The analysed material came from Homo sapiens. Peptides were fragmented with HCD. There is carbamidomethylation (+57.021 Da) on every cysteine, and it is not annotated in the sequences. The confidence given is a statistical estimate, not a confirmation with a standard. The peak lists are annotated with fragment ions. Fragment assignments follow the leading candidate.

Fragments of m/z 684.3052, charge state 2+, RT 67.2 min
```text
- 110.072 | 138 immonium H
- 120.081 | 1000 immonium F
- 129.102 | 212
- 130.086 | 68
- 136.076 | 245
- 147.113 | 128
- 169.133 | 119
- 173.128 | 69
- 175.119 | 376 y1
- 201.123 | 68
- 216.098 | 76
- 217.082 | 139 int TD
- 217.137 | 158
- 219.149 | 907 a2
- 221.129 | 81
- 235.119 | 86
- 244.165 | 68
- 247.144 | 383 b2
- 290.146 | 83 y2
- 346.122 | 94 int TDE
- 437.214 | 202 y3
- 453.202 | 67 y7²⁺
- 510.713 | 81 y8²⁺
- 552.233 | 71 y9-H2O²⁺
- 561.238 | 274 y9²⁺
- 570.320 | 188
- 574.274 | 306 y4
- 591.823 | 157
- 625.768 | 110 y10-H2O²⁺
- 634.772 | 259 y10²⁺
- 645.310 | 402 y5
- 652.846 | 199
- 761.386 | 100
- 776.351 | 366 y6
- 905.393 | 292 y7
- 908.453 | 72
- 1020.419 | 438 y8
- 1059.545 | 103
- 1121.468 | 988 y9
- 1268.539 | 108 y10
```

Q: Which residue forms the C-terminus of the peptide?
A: Arginine [R].

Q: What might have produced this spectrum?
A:
* VFTDEMAHFDR | 99%

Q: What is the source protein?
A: Catalase (CAT, P04040), residues 56 to 66.